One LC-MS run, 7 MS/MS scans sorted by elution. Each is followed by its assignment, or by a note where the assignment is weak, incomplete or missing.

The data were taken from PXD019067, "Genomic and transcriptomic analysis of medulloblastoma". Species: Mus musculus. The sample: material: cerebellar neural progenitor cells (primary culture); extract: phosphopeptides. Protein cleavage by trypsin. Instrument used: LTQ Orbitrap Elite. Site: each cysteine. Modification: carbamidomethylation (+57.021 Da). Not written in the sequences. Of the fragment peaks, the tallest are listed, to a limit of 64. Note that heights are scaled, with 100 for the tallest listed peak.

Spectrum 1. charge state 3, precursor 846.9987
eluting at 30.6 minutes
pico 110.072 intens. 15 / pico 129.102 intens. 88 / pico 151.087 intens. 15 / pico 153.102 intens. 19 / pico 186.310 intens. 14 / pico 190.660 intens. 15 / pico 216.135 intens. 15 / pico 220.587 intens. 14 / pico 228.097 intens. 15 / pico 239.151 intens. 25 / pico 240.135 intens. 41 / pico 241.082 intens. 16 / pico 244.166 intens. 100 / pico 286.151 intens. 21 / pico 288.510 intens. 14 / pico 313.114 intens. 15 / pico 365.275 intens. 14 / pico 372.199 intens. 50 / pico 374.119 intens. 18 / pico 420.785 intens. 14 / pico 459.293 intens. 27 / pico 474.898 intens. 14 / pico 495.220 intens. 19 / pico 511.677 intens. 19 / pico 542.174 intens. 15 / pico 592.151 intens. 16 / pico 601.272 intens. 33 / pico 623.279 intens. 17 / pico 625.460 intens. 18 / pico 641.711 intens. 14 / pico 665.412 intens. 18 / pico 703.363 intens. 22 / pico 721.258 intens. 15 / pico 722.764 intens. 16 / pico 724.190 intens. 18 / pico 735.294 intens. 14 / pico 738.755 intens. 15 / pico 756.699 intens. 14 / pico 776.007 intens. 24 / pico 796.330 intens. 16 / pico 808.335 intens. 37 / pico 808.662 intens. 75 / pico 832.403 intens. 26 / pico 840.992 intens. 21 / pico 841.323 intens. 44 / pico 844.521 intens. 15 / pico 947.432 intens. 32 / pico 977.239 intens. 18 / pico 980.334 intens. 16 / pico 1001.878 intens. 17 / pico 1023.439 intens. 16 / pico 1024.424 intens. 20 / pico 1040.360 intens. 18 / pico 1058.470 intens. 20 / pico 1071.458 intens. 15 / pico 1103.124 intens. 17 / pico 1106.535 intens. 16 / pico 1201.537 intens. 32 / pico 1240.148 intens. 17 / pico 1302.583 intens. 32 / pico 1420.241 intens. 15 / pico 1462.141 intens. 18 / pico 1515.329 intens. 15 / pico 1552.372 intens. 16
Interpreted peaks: 129.102: y1-H2O | 239.151: b2-H2O | 240.135: b2-NH3 | 244.166: y2 | 374.119: EED internal | 459.293: y4 | 511.677: b9-H2O++ | 601.272: y11-H3PO4++ | 703.363: y6 | 721.258: b6-H2O | 832.403: y7 | 840.992: precursor-H2O+++ | 841.323: precursor-NH3+++ | 947.432: y8 | 1040.360: b9 | 1058.470: y9-NH3 | 1201.537: y11-H3PO4 | 1302.583: y12-H3PO4
Ranking:
  QKS[Phospho]DAEEDGVTGS[Phospho]QDEEDSKPK	0.90
PTMs: phosphorylation on S3 and phosphorylation on S13
Elemental formula: C94H153N27O51P2

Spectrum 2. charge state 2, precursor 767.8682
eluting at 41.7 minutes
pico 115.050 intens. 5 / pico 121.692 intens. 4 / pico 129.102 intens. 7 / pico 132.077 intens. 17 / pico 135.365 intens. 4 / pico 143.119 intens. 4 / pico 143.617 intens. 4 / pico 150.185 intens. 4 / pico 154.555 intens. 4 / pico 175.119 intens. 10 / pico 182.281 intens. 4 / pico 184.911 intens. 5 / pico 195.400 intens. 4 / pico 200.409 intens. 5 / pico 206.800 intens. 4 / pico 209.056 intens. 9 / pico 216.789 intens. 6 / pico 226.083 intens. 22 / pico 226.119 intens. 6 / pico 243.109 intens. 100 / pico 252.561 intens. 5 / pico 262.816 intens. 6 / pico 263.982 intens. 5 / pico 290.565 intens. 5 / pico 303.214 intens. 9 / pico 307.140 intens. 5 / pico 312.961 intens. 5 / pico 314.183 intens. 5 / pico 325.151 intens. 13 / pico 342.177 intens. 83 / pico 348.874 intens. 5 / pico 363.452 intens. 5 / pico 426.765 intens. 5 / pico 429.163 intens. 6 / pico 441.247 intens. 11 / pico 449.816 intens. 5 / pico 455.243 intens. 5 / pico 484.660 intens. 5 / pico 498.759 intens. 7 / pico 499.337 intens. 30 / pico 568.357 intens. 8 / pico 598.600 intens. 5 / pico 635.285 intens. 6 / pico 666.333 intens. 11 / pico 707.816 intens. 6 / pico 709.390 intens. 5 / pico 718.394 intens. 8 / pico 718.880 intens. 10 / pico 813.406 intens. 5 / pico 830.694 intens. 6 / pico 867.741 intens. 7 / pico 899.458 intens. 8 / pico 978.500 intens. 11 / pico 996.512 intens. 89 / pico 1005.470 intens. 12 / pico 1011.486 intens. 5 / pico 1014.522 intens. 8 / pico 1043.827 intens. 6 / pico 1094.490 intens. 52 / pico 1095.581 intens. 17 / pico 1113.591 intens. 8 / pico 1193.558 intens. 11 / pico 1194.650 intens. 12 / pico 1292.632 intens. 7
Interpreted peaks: 175.119: y1 | 226.083: b2-NH3 | 243.109: b2 | 303.214: y2 | 314.183: a3 | 325.151: b3-NH3 | 342.177: b3 | 429.163: PESD internal | 441.247: b4 | 498.759: y9-H3PO4++ | 499.337: y4 | 568.357: y5-H3PO4 | 666.333: y5 | 718.880: precursor-H3PO4++ | 899.458: y8-H3PO4 | 996.512: y9-H3PO4 | 1094.490: y9 | 1095.581: y10-H3PO4 | 1193.558: y10 | 1194.650: y11-H3PO4 | 1292.632: y11
Ranking:
  NQVVPESDS[Phospho]PVKR	0.99
PTMs: phosphorylation on S9
Elemental formula: C61H104N19O25P

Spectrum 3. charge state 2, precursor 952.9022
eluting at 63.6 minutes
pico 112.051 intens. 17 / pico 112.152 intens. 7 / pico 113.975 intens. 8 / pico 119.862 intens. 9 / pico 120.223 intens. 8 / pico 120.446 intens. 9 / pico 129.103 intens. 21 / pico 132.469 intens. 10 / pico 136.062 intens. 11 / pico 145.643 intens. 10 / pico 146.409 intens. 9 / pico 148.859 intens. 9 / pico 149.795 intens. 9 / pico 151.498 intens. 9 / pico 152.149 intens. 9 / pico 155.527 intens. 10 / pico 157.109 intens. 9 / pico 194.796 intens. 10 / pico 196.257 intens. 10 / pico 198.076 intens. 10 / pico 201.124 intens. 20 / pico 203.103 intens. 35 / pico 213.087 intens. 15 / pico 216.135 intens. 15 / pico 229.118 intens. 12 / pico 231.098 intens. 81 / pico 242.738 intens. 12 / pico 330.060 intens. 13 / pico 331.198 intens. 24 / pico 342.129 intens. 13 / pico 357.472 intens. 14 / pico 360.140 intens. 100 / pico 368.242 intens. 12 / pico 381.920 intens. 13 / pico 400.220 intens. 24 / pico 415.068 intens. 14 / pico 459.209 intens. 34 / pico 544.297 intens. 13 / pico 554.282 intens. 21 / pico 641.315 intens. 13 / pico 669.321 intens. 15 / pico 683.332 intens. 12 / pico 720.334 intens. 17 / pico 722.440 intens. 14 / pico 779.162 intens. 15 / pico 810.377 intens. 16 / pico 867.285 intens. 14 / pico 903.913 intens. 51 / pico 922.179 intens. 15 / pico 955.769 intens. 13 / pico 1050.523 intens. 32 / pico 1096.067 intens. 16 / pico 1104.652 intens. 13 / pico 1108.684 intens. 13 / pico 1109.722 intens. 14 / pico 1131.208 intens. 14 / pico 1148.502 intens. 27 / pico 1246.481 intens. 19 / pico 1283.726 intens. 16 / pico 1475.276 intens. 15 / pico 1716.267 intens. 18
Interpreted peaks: 129.103: y1-H2O | 201.124: LS internal | 203.103: a2 | 213.087: b2-H2O | 216.135: y2-H2O | 229.118: EV internal | 231.098: b2 | 331.198: y3 | 342.129: b3-H2O | 360.140: b3 | 400.220: y4-H3PO4 | 459.209: b4 | 554.282: b5-H2O | 641.315: b6-H2O | 810.377: y7 | 903.913: precursor-H3PO4++ | 1148.502: y11-H3PO4 | 1246.481: y11
Ranking:
  TEEVLSPDGS[Phospho]PSKS[Phospho]PSK	0.85
  something unlisted	0.15
PTMs: phosphorylation on S10 and phosphorylation on S14
Elemental formula: C73H123N19O36P2

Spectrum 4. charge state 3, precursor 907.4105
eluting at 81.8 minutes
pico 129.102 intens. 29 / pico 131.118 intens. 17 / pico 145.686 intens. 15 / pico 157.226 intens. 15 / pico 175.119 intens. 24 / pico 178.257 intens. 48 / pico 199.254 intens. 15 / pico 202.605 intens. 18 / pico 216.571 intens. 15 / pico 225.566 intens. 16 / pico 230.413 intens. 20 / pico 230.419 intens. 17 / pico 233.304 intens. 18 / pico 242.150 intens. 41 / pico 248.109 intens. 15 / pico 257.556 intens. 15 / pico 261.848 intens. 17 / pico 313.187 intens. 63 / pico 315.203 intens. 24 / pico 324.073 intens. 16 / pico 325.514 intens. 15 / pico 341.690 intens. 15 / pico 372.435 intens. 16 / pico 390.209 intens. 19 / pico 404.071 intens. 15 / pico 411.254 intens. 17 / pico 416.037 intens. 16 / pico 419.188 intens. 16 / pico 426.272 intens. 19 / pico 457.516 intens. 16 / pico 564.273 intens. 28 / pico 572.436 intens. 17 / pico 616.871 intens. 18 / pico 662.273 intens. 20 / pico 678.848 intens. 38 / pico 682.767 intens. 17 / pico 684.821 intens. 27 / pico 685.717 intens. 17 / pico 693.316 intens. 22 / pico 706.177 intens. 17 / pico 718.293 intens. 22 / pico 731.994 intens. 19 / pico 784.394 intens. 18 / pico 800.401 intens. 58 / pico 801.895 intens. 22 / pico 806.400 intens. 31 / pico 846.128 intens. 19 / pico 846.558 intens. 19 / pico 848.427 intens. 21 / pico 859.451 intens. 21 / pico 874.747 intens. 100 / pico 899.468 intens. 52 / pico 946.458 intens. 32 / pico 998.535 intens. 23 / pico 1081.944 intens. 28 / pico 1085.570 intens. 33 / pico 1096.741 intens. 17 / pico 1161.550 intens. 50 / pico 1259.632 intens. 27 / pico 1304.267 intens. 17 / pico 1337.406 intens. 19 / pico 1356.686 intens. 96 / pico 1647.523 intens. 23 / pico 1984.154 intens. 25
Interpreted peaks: 175.119: y1 | 678.848: y14++ | 682.767: b11++ | 718.293: b6-H3PO4 | 800.401: y8 | 874.747: precursor-H3PO4+++ | 899.468: y9 | 998.535: y10 | 1085.570: y11 | 1259.632: y13 | 1356.686: y14
Ranking:
  S[Phospho]RS[Phospho]PLDKDAYAPSSSVVGTSVGSHR	0.85
  something unlisted	0.15
PTMs: phosphorylation on S1 and phosphorylation on S3
Elemental formula: C107H176N34O45P2

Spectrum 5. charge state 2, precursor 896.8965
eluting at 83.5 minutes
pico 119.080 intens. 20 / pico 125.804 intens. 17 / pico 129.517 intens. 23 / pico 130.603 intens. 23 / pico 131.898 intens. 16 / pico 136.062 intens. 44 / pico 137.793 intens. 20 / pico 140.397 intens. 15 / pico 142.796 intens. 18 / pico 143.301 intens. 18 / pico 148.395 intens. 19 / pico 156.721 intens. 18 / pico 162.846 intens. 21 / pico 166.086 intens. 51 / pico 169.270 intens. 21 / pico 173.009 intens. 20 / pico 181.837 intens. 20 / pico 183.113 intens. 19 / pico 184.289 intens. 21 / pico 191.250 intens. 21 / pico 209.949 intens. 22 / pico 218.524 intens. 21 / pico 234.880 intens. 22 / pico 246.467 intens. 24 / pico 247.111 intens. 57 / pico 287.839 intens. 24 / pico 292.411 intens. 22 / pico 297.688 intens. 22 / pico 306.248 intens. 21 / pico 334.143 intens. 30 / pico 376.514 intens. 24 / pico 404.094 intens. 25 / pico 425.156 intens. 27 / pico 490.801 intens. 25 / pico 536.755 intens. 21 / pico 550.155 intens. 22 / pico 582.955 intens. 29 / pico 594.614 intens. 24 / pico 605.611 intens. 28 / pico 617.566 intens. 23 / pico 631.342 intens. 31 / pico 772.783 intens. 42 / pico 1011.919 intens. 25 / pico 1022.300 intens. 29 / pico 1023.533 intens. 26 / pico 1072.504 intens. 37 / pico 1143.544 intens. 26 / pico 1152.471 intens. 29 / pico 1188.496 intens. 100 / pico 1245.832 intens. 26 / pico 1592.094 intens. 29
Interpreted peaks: 183.113: b2-CH4SO | 247.111: b2 | 334.143: b3 | 1188.496: y10
Ranking:
  VM[Oxidation]SSLAPYNSSTS[Phospho]PQK	0.30
  VM[Oxidation]SSLAPY[Phospho]NSSTSPQK	0.10
  VM[Oxidation]SSLAPYNSS[Phospho]TSPQK	0.05
  VM[Oxidation]SSLAPYNSST[Phospho]SPQK	0.05
  something unlisted	0.50
The site of the modification is ambiguous.

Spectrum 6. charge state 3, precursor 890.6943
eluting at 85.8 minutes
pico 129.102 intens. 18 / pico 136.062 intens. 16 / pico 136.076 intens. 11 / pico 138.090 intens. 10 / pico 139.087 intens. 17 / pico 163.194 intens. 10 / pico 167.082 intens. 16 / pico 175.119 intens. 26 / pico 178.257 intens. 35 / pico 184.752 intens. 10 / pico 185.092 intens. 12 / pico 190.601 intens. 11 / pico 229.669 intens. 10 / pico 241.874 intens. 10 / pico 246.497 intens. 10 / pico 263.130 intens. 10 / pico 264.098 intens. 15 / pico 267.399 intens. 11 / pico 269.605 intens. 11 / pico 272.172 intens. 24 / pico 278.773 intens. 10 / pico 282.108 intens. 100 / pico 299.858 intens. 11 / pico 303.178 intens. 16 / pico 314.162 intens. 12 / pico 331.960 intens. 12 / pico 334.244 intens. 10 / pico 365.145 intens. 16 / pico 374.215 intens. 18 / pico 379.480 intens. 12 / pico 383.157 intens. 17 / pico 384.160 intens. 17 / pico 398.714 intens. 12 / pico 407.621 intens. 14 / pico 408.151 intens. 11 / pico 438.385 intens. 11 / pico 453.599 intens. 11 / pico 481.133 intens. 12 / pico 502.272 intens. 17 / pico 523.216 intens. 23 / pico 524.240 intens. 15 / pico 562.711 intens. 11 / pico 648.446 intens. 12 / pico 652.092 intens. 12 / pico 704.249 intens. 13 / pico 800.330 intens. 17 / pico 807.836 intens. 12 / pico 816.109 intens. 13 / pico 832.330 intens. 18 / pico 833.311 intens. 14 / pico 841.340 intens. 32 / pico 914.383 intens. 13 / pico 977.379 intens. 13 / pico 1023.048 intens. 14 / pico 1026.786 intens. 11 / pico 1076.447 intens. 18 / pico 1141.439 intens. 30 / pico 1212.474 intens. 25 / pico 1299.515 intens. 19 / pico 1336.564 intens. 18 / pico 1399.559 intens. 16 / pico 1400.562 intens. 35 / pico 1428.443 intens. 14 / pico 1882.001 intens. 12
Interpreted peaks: 175.119: y1 | 303.178: y2 | 374.215: y3 | 502.272: y4
Ranking:
  RPS[Phospho]PDDDLTDEDNDDM[Oxidation]QLQAQR	0.80
  RPSPDDDLT[Phospho]DEDNDDM[Oxidation]QLQAQR	0.10
The site of the modification is ambiguous.

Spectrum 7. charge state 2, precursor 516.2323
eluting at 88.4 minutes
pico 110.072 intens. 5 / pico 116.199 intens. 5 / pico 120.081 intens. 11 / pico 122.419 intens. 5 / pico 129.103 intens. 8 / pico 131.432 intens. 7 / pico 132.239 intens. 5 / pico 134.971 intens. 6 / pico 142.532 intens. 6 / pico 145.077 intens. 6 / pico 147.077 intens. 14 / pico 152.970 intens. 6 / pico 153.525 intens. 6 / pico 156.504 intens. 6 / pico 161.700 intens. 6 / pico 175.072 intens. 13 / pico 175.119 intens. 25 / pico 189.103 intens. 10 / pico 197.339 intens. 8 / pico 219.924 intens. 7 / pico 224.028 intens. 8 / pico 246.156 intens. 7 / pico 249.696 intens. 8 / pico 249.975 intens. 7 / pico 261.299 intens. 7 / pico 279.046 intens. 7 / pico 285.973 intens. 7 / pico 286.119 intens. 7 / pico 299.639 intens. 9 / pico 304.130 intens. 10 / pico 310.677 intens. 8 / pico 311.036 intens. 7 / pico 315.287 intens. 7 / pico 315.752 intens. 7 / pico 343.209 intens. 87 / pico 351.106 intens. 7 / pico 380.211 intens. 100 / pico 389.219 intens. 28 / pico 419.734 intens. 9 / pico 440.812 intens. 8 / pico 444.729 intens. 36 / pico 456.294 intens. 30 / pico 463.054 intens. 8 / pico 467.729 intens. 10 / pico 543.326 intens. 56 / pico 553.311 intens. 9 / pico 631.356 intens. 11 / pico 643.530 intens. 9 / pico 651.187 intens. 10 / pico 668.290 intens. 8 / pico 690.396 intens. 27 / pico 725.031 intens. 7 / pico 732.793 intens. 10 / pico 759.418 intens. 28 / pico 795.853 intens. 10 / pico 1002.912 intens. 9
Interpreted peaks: 120.081: imm(F) | 147.077: a2 | 175.072: b2 | 175.119: y1 | 246.156: y2 | 343.209: y3 | 380.211: y7-H3PO4++ | 456.294: y4 | 543.326: y5 | 690.396: y6 | 759.418: y7-H3PO4
Ranking:
  SSS[Phospho]FSLPAR	0.98
PTMs: phosphorylation on S3
Elemental formula: C41H67N12O17P